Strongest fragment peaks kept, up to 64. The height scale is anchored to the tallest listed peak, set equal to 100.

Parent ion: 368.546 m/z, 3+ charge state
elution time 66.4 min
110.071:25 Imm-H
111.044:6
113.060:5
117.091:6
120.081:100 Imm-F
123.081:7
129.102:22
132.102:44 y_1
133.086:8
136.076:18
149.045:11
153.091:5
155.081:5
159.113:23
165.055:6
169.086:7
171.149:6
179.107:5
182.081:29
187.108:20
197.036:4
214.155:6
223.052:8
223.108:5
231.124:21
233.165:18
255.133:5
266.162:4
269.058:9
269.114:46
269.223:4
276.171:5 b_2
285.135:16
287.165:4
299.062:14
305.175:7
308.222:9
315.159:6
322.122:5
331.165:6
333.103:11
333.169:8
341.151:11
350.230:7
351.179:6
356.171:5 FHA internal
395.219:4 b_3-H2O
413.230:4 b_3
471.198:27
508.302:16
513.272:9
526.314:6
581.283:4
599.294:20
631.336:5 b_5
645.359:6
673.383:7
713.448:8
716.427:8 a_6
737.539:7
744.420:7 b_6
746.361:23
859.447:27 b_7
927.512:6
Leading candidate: KFHAFLDLL [confident]
Elemental formula: C55H82N12O12; Theoretical neutral mass: 1102.6175 Da; Bonds covered: 6 of 8; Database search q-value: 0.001; Source protein: Centrosomal protein of 78 kDa (CEP78, Q5JTW2); Location: 530-538; Protein's organism: Homo sapiens

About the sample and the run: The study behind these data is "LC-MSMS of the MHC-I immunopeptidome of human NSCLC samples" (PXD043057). organism=Homo sapiens. The sample: material: lung tumor tissue; clinical group: non-small cell lung carcinoma; extract: MHC class I immunoprecipitation (W6/32), eluted peptides. The peptides were measured without protease digestion. The experiment used orbitrap as its mass spectrometer.